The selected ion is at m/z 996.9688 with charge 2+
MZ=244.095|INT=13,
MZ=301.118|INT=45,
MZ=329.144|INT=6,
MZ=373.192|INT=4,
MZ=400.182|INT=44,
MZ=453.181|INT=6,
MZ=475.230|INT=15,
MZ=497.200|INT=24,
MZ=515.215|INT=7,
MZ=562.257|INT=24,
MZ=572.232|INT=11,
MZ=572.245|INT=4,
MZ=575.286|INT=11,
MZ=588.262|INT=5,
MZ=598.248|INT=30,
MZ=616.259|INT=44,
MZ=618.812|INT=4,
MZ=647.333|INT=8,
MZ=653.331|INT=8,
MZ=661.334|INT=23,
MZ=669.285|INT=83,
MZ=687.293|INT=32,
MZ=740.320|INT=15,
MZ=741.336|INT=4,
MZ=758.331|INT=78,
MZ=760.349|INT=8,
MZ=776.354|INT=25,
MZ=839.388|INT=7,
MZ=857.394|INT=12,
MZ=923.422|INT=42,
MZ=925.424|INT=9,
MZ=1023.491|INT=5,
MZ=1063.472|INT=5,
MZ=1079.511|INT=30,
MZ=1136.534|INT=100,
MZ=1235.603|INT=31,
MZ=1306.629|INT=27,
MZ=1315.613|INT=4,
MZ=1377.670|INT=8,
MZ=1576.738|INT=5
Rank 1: [+27.9949]-GTGGVDTAAVGGVFDVSNADR
P(correct): 90%
Competing matches: none
Formula: C82H129N25O33; Calculated mass: 1991.9185 Da; From protein: Creatine kinase B-type (CKB, P12277); Protein positions: 321-341; Species: Homo sapiens; Neutral mass: 1991.923 Da
Interpreted peaks: y4 = 475.230, y5 = 562.257, y6 = 661.334, y7 = 776.354, y8 = 923.422, y10 = 1079.511, y11 = 1136.534, y12 = 1235.603, y13 = 1306.629, y14 = 1377.670, b3 = 244.095, b4 = 301.118, b5 = 400.182, b6 = 515.215, b7 = 616.259, b8 = 687.293, b9 = 758.331, b10 = 857.394, y16-17 = 1576.738, b6-18 = 497.200, b7-18 = 598.248, b8-18 = 669.285, b9-18 = 740.320, b10-18 = 839.388, a7 = 588.262, int GGVD = 329.144

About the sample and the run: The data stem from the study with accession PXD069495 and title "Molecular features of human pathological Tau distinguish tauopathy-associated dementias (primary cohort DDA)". Sample: Homo sapiens. Conditions of this sample: material: cerebral cortex; clinical group: chronic traumatic encephalopathy; extract: sarkosyl-insoluble fraction. The proteins were cleaved with trypsin. Run on timsTOF Pro.